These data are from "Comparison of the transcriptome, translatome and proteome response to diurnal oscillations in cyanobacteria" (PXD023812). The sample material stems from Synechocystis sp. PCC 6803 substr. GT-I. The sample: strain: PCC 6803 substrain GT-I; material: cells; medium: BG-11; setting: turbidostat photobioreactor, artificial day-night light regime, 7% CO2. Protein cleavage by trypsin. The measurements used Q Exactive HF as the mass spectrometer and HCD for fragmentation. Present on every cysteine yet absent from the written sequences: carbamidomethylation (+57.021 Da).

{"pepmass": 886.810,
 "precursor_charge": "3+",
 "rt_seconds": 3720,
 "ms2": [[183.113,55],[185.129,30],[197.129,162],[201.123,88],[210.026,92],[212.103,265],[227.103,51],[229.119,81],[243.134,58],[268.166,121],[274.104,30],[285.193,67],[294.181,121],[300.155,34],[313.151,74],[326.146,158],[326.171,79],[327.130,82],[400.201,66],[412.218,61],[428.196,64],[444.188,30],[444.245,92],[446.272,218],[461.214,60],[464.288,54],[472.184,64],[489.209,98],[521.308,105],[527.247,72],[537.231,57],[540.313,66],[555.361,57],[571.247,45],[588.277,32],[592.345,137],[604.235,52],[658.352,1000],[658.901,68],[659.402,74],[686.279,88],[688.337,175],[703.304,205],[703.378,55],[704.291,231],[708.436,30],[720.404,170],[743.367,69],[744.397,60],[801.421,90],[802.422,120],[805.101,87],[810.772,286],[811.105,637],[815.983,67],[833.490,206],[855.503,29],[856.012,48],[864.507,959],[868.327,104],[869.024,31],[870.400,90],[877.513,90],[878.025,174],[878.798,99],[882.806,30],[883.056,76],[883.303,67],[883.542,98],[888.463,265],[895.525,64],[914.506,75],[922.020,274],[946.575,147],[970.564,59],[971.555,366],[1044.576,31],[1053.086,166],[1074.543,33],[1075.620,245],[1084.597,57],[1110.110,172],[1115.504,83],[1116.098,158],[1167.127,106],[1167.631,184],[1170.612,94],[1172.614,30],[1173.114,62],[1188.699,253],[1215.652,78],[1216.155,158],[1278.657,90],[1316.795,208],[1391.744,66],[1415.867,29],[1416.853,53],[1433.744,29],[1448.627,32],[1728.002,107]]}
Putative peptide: IDPNNYVDPSQVKLELLQAGGLFK (0.99)
Chemical formula: C121H192N30O37
Cleavages seen: 20 of 23
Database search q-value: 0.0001
Protein: Slr2144 protein (slr2144, P73681)
Location: 246-269
Organism: Synechocystis sp.
Neutral mass: 2657.408 Da
Peak annotations: 294.181 (y2), 464.288 (y4), 521.308 (y5), 592.345 (y6), 720.404 (y7), 833.490 (y8), 946.575 (y9), 1075.620 (y10), 1188.699 (y11), 1316.795 (y12), 658.901 (y12^2+), 1415.867 (y13), 708.436 (y13^2+), 815.983 (y15^2+), 1728.002 (y16), 864.507 (y16^2+), 922.020 (y17^2+), 971.555 (y18^2+), 1053.086 (y19^2+), 1110.110 (y20^2+), 1167.127 (y21^2+), 1215.652 (y22^2+), 810.772 (y22^3+), 229.119 (b2), 326.171 (b3), 1115.504 (b10), 703.378 (y7-17), 855.503 (y16-18^2+), 1044.576 (y19-17^2+), 537.231 (b5-17), 201.123 (a2), 313.151 (int PSQ), 326.146 (int PNN), 327.130 (int DPN), 412.218 (int PSQV), 489.209 (int PNNY), 540.313 (int PSQVK), 588.277 (int PNNYV), 703.304 (int PNNYVD), 659.402 (y12^2+ isotope), 811.105 (y22^3+ isotope), 856.012 (y16-18^2+ isotope), 1167.631 (y21^2+ isotope), 1216.155 (y22^2+ isotope)